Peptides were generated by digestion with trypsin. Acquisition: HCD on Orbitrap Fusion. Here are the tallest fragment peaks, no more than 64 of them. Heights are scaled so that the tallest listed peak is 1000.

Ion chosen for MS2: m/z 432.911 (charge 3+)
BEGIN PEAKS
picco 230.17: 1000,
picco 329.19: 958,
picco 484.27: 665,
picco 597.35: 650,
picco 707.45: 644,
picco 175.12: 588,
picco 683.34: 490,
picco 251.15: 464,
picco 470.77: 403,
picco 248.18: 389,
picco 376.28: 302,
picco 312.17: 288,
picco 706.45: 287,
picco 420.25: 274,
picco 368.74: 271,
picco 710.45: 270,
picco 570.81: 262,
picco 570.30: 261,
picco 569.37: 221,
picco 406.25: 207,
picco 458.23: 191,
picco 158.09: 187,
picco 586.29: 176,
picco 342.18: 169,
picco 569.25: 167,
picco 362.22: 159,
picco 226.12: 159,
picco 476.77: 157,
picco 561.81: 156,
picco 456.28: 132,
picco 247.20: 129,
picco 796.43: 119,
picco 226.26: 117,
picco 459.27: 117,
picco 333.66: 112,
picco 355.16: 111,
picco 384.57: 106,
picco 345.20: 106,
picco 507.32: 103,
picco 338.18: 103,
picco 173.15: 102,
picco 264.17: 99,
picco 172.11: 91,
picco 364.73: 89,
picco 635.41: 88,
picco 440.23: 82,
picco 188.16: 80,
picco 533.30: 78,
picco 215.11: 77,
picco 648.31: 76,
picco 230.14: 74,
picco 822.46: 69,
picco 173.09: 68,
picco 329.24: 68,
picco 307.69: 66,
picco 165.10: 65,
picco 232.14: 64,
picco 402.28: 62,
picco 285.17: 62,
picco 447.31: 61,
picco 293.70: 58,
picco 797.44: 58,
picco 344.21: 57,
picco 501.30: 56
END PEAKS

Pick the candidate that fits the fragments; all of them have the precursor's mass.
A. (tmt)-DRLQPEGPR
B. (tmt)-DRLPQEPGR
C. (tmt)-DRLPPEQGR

Selected: B, (tmt)-DRLPQEPGR. Series b and y, matched ions: 14 for A, 17 for B and 13 for C.

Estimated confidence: secure, 99%
Marked peaks:
  175.12 y1
  232.14 y2
  329.19 y3
  165.10 y3++
  458.23 y4
  586.29 y5
  683.34 y6
  342.18 y6++
  796.43 y7
  476.77 y8++
  345.20 b1
  501.30 b2
  251.15 b2++
  307.69 b3++
  420.25 b5++
  533.30 b7++
  561.81 b8++
  158.09 y1-NH3
  215.11 y2-NH3
  312.17 y3-NH3
  440.23 y4-H2O
  333.66 y6-NH3++
  484.27 b2-NH3
  597.35 b3-NH3
  822.46 b5-NH3
  226.12 internal PQ
  355.16 internal PQE
  230.17 tag ion